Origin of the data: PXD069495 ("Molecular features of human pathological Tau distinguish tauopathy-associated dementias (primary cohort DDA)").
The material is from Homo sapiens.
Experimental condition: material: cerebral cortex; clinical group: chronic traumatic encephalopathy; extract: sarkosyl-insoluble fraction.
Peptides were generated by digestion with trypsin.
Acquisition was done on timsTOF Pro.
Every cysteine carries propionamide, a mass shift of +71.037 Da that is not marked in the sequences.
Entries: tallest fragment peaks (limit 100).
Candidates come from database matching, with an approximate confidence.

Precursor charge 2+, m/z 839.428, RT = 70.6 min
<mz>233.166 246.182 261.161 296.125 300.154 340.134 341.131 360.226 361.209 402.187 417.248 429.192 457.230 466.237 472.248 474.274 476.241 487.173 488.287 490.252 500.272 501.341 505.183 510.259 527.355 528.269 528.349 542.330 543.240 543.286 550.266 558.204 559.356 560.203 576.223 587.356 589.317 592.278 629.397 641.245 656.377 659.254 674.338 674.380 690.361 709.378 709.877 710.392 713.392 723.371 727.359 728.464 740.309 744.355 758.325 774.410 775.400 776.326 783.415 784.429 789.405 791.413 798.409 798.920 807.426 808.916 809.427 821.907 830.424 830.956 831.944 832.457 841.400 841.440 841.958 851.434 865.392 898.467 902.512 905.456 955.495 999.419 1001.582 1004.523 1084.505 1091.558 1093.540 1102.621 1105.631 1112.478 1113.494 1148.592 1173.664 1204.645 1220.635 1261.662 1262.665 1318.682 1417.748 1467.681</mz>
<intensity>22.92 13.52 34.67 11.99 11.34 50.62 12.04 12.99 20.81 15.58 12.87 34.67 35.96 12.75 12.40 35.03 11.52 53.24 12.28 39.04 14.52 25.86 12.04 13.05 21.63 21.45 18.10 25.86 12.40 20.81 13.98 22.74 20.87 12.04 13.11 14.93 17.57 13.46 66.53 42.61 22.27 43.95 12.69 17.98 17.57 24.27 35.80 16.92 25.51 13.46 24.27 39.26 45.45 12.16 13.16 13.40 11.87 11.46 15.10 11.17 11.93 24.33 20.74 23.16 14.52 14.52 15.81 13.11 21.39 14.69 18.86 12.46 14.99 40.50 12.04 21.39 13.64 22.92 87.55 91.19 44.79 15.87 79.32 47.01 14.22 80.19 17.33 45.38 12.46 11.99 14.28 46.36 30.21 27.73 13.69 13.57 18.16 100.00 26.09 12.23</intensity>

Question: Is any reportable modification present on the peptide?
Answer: Modified: yes (oxidation on M4).

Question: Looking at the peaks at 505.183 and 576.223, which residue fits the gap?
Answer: Peak-to-peak difference 71.040; matches alanine (A), residue mass 71.037.

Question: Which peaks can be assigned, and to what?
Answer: 501.341 is y4, 629.397 is y5, 728.464 is y6, 902.512 is y7, 1001.582 is y8, 1102.621 is y9, 1173.664 is y10, 505.183 is b4, 576.223 is b5, 776.326 is b7, 340.134 is b3-H2O, 487.173 is b4-H2O, 558.204 is b5-H2O, 659.254 is b6-H2O, 758.325 is b7-H2O, 807.426 is prec-CH4SO++, 830.424 is prec-H2O++

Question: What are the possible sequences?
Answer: EPMM[+15.9949]ATVCVQQLLK
Confidence: 0.98

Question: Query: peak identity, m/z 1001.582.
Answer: m/z 1001.582 is due to y8, that is, the last 8 residues (VCVQQLLK), charge 1+.

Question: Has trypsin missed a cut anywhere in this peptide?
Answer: The peptide contains none.

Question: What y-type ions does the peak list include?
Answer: y4, y5, y6, y7, y8, y9 and y10.